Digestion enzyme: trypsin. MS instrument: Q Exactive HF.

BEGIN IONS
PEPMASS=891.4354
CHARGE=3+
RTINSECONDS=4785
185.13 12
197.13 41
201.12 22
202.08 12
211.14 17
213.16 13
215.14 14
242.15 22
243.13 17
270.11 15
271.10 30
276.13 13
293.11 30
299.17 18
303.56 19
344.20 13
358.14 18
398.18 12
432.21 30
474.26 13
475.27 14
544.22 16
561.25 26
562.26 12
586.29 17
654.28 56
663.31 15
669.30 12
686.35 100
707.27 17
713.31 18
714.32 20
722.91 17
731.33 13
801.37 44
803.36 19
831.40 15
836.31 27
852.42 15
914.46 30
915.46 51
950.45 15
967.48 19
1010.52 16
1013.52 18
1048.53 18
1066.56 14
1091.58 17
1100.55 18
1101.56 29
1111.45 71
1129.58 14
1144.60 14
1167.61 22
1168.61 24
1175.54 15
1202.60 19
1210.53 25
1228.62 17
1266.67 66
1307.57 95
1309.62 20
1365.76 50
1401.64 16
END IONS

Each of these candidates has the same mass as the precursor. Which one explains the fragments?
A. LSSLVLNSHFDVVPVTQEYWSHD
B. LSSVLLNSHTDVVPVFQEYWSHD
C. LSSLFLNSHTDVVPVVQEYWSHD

Final answer: B, LSSVLLNSHTDVVPVFQEYWSHD.

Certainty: 0.99
Assignments: 201.12 -> b2; 271.10 -> y2; 344.20 -> PVF internal; 358.14 -> y3; 544.22 -> y4; 654.28 -> y10^2; 707.27 -> y5; 836.31 -> y6; 1111.45 -> y8; 1167.61 -> b11; 1168.61 -> b11+i; 1210.53 -> y9; 1266.67 -> b12; 1307.57 -> y10; 1365.76 -> b13